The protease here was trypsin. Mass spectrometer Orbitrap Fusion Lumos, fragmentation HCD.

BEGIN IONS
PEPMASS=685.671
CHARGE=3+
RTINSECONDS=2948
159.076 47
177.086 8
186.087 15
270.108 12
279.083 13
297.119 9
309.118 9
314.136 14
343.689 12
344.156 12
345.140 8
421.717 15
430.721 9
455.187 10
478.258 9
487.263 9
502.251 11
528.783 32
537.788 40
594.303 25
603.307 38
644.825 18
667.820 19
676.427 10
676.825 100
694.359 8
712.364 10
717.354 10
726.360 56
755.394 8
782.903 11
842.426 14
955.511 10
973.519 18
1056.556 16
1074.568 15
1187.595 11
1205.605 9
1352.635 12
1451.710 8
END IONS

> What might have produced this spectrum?
GHHGIK[Propionyl]SSLTMM[Oxidation]VIEGQGT
Confidence in the match: 90%
Other candidates: none found

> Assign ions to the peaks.
ion	m/z
y2-H2O	159.08
y2	177.09
GQ internal	186.09
MM[Oxidation] internal	279.08
b3-H2O	314.14
b6²⁺	343.69
y4-H2O	344.16
y4-NH3	345.14
b8-H2O²⁺	421.72
b8²⁺	430.72
b9-H2O²⁺	478.26
b9²⁺	487.26
b5	502.25
b10-H2O²⁺	528.78
b10²⁺	537.79
b11-H2O²⁺	594.30
b11²⁺	603.31
b12-H2O²⁺	667.82
b12²⁺	676.83
b13-H2O²⁺	717.35
b13²⁺	726.36
b7-H2O	755.39
b14²⁺	782.90
b8-H2O	842.43
b9-H2O	955.51
b9	973.52
b10-H2O	1056.56
b10	1074.57
b11-H2O	1187.60
b11	1205.61
b12	1352.64
b13	1451.71

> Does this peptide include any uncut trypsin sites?
No missed cleavages.

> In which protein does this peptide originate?
Putative transcriptional regulator, AsnC family (NVIE_006070, A0A060HHJ3, Nitrososphaera viennensis), residues 61 to 79.